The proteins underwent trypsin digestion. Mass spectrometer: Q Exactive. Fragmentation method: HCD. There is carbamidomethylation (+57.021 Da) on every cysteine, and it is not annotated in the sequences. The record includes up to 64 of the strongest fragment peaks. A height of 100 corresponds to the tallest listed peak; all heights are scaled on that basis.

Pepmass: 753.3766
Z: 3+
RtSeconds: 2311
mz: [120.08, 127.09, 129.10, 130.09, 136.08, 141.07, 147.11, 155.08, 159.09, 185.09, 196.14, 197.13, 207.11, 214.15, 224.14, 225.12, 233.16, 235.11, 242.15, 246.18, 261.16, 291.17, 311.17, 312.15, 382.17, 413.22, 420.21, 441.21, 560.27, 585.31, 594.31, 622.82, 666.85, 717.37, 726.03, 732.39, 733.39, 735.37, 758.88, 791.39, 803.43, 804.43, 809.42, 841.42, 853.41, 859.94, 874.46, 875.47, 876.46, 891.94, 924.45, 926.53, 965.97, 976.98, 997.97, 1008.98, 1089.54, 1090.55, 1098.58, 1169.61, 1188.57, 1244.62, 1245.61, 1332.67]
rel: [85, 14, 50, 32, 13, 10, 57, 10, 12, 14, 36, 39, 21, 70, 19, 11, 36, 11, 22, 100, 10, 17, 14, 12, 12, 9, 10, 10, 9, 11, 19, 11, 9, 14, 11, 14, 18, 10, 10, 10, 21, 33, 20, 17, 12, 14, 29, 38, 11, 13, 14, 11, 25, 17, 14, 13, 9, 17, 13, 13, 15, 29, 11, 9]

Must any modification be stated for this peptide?
Yes, the peptide is modified: oxidation on M7.

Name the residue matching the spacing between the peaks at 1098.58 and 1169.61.
Measured gap 71.03 versus residue mass 71.04: a match to alanine (A).

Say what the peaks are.
147.11 = y_1 +K; 246.18 = y_2 +V; 926.53 = y_8; 1098.58 = y_10 +GD; 1169.61 = y_11 +A; 585.31 = y_11²⁺; 1332.67 = y_12 +Y; 666.85 = y_12²⁺; 717.37 = y_13²⁺ +T; 841.42 = y_15²⁺ +TM(ox); 891.94 = y_16²⁺ +T; 1008.98 = y_18²⁺ +SF; 242.15 = b_2 +QL; 129.10 = y_1-H2O; 130.09 = y_1-NH3; 859.94 = y_16-CH4SO²⁺; 976.98 = y_18-CH4SO²⁺; 224.14 = b_2-H2O; 225.12 = b_2-NH3; 311.17 = b_3-H2O; 312.15 = b_3-NH3; 560.27 = b_5-NH3; 997.97 = b_18-H2O²⁺; 214.15 = a_2; 207.11 = internal SF-CO; 235.11 = internal SF; 120.08 = imm. F; 136.08 = imm. Y

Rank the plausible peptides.
QLSFTTM(ox)TYAGDRPQLADVK
Match probability: 0.99

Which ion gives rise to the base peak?
The ion at m/z 246.18 is y_2, corresponding to the last 2 residues (VK), charge 1+.

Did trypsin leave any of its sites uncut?
There are none.

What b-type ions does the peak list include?
b2.